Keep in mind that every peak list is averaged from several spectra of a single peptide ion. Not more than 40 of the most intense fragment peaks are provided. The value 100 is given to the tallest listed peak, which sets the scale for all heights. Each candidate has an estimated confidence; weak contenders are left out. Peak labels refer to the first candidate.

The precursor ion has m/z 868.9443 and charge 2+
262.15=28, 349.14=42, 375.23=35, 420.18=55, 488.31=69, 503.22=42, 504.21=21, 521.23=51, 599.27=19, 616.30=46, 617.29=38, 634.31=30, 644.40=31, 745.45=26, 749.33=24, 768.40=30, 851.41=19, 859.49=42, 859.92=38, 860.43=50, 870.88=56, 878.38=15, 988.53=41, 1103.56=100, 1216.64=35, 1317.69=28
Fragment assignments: 262.15 y2+, 375.23 y3+, 488.31 y4+, 644.40 y6+, 745.45 y7+, 859.49 y8+, 988.53 y9+, 1103.56 y10+, 1216.64 y11+, 1317.69 y12+, 768.40 y14++, 349.14 b3+, 420.18 b4+, 521.23 b5+, 634.31 b6+, 749.33 b7+, 878.38 b8+, 503.22 b5-H2O+, 504.21 b5-NH3+, 616.30 b6-H2O+, 617.29 b6-NH3+, 859.92 prec-H2O++, 860.43 prec-NH3++
Proposed sequence: SNFATLDENTGVIISR
ID confidence: 0.99
Alternatives: none in contention
Mods: none
Formula: C74H121N21O27
Share of listed intensity explained: 91%
Bond coverage: 12 of 15
Order not fixed by the main ion series: S1-N2, G11-V12, S15-R16

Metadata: organism=Zea mays. Tandem mass spectra were obtained by CID.